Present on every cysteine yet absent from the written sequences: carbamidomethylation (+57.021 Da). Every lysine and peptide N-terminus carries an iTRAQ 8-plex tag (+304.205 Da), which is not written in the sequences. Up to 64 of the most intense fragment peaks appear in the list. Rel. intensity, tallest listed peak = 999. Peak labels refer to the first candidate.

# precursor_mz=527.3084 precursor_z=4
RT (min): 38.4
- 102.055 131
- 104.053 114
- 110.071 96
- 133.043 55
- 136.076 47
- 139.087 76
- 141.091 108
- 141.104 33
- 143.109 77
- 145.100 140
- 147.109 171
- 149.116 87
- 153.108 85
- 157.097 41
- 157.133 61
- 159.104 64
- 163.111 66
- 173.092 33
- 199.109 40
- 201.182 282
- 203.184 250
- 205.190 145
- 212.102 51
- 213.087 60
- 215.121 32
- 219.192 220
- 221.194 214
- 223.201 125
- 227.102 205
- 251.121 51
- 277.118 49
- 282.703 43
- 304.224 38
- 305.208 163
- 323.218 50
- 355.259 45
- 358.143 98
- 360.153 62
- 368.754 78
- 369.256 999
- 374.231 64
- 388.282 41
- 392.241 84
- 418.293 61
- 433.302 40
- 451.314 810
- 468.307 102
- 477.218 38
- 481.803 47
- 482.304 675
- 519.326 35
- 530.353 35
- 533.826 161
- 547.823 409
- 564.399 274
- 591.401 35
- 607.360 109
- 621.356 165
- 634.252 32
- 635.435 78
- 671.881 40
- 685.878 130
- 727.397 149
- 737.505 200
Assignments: 102.055 is imm(E), 104.053 is imm(M), 173.092 is int. TA, 227.102 is int. PE, 277.118 is int. FE, 282.703 is y2++, 305.208 is tag ion, 358.143 is int. PEM, 369.256 is b1++, 433.302 is y1-H2O, 451.314 is y1, 482.304 is b3++, 547.823 is b4++, 564.399 is y2, 621.356 is b5++, 634.252 is int. PEMFE, 635.435 is y3, 685.878 is b6++, 727.397 is b7-H2O++, 737.505 is b1
ID: KPEMFETAIK - 90%
Chemical formula: C75[13C]21H160N21[15N]3O25S | Calculated mass: 2105.2323 Da | Cleavages seen: 8 of 9 | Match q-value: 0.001 | Measured neutral mass: 2105.204 Da

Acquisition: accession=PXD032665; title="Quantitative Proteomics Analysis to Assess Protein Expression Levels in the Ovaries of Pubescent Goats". Sample species: Capra hircus. Conditions of this sample: strain: Anhui white goat; material: ovary; itraq mix: prepubertal and pubertal ovaries. Protease used: trypsin. Tandem mass spectra were obtained on Q Exactive HF.